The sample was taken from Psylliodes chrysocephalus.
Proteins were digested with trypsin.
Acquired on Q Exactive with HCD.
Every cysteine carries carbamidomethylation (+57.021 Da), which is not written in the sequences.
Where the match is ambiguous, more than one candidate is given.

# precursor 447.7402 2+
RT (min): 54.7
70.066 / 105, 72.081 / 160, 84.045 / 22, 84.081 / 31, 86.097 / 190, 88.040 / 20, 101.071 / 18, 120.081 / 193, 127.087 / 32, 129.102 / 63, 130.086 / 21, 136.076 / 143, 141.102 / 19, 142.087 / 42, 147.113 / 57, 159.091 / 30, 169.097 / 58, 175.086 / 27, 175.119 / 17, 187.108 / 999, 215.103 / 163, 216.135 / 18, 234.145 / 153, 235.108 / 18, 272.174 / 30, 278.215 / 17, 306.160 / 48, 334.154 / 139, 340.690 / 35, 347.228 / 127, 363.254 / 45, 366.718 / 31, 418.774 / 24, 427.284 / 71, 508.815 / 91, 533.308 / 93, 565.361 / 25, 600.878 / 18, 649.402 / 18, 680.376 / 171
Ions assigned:
mz,ion
72.081,imm. V
84.081,imm. K-NH3
86.097,imm. L/I
88.040,a1
120.081,imm. F
129.102,y1-H2O
130.086,y1-NH3
147.113,y1
159.091,imm. W
187.108,a2
215.103,b2
216.135,y2-H2O
234.145,y2
306.160,int(FW-CO)
334.154,int(FW)
340.690,y5++
347.228,y3
533.308,y4
680.376,y5
Candidates, best first: {"DVFWLSK": 0.99}
Modifications: none; Precursor error: +1.3 ppm; Explained intensity: 76%; Organism: Psylliodes chrysocephalus